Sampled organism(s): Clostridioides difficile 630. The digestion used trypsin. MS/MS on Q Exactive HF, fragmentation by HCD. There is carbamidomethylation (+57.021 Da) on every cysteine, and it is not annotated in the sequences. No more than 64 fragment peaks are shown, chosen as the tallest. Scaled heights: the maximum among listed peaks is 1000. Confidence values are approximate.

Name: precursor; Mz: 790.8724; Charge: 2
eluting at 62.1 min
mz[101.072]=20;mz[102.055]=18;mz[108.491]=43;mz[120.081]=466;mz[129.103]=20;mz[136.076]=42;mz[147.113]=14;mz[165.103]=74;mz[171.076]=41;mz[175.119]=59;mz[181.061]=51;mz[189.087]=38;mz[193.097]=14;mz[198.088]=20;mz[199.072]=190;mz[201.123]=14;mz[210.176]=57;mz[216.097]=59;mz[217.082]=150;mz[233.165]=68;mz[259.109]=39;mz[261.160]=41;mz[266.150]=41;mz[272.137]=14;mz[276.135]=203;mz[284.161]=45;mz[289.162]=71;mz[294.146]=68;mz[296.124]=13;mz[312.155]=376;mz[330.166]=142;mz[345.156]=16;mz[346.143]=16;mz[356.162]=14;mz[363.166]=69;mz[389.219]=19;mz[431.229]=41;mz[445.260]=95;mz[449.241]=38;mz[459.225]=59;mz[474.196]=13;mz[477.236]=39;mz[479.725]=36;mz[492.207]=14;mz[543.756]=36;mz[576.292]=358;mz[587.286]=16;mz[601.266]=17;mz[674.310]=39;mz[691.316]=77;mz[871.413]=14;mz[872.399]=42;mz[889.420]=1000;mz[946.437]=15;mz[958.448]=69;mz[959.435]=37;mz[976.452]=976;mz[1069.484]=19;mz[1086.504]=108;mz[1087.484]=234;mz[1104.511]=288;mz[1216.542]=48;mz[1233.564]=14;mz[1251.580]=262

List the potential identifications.
ESIFQSPTDMGVNR, probability 0.99

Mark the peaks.
y8 at 889.420, y9 at 976.452, Imm-F at 120.081, b3-H2O at 312.155, y5 at 576.292, y10 at 1104.511, y11 at 1251.580, y10-NH3 at 1087.484, int(FQ) at 276.135, b2-H2O at 199.072, b2 at 217.082, b3 at 330.166, y10-H2O at 1086.504, y6 at 691.316, y2 at 289.162, int(FQS) at 363.166, y9-H2O at 958.448, int(IF-CO) at 233.165, b4-H2O at 459.225, y1 at 175.119, int(QS) at 216.097, int(IF) at 261.160, b4 at 477.236, b6-H2O at 674.310, a2 at 189.087, a4 at 449.241, y9-NH3 at 959.435, y10-H2O 2+ at 543.756, y9-H2O 2+ at 479.725, int(QS-H2O) at 198.088, Imm-Q at 101.072, int(IFQ) at 389.219, a1 at 102.055, int(PTDMGV) at 601.266, b5-H2O at 587.286, int(FQS-H2O) at 345.156, int(SI) at 201.123, y11-H2O at 1233.564, y8-H2O at 871.413, y2-NH3 at 272.137